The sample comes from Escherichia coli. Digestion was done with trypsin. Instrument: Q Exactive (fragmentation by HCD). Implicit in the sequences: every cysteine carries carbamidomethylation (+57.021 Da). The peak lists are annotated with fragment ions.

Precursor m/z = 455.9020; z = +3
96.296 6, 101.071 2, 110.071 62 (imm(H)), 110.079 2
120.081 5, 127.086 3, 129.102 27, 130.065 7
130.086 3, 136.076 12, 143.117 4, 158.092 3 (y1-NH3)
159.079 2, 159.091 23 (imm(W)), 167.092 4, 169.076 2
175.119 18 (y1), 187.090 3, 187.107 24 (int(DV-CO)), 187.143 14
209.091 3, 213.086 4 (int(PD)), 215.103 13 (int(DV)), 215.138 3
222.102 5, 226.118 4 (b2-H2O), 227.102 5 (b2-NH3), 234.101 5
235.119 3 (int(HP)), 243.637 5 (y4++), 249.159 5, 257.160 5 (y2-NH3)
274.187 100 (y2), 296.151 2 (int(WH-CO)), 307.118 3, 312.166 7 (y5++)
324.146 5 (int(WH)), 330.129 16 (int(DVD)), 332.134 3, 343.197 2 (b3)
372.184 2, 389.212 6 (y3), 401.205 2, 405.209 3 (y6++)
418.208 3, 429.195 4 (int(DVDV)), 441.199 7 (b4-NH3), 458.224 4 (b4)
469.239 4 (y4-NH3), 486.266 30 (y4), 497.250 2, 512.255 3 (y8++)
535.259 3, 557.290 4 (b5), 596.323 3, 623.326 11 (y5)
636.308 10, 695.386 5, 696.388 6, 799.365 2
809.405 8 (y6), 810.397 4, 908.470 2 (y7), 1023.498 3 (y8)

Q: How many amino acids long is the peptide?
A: 11 residues in total.

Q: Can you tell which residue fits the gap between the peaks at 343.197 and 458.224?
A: Subtraction gives 115.027, which matches the residue mass of aspartate (D) (115.027).

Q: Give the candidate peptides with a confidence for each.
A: {"KDVDVWHPDVR": "99%"}

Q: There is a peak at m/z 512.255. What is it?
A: At m/z 512.255 the ion is y8++, which denotes the last 8 residues (DVWHPDVR), charge 2+.

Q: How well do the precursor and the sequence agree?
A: From the calculated m/z, 455.9018, an error of +0.3 ppm follows.

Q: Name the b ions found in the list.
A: b3, b4 and b5.

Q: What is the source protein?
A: Oligopeptidase A (prlC, P27298), residues 382 to 392.